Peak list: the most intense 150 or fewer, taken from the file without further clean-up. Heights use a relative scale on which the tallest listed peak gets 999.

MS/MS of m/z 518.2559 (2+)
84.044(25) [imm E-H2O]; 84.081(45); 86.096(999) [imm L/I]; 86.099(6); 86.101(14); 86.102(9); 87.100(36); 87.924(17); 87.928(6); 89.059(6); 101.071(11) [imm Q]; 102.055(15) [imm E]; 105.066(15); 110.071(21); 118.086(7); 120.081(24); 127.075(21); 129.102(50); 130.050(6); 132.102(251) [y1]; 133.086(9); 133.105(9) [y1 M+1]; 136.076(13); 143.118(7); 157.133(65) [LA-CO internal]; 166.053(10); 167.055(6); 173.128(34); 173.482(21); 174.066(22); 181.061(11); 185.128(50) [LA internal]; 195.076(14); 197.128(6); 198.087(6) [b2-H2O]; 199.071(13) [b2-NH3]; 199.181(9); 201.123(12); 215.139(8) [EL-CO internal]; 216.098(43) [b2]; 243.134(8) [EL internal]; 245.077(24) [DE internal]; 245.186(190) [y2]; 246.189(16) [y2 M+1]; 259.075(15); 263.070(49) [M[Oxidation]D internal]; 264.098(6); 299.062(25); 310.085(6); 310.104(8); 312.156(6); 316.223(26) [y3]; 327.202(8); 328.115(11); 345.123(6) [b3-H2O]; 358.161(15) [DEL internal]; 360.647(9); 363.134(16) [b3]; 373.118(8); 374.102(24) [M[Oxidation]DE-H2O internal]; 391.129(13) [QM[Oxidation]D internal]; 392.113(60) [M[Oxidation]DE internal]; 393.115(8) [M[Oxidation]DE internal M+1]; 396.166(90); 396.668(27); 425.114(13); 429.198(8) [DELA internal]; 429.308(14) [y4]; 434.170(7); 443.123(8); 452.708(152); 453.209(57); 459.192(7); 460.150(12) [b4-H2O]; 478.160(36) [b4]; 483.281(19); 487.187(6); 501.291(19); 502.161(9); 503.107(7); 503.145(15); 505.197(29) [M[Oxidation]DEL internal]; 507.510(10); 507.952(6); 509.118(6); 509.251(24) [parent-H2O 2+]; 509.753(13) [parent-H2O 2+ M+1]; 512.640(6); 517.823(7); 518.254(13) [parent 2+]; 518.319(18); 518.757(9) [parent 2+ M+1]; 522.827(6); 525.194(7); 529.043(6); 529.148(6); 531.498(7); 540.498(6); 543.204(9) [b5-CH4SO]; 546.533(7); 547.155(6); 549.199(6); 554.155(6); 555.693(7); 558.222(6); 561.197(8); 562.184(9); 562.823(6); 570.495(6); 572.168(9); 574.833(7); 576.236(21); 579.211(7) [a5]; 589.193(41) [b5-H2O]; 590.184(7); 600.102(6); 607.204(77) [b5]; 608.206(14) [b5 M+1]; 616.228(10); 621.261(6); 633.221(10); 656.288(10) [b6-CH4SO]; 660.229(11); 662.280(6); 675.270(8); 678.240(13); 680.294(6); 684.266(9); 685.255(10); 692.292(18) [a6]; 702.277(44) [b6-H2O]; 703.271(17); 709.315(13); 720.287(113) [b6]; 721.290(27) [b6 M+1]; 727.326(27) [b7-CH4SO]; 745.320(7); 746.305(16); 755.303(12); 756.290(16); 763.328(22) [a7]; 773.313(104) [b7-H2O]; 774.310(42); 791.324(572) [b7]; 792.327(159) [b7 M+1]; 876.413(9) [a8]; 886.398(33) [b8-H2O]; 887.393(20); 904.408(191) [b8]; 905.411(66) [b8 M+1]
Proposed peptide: SQM[Oxidation]DELALL - 99%
PTMs: oxidation on M3 | Formula: C43H74N10O17S | Intensity explained: 72% | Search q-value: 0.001 | Observed mass: 1034.497 Da

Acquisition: The sample originates from Homo sapiens. Sample conditions: run type: fraction series; strain: SK-N-MC expressing HLA-A*02:01; material: cells; health: Ewing sarcoma; treatment: interferon gamma; dose: 100 IU/mL; time: 24 h; extract: HLA class I peptides (bb7.2 immunoprecipitation); fraction: 9. No protease step here; the peptides were measured undigested. Mass spectrometer: Orbitrap Fusion. Fragmentation method: HCD.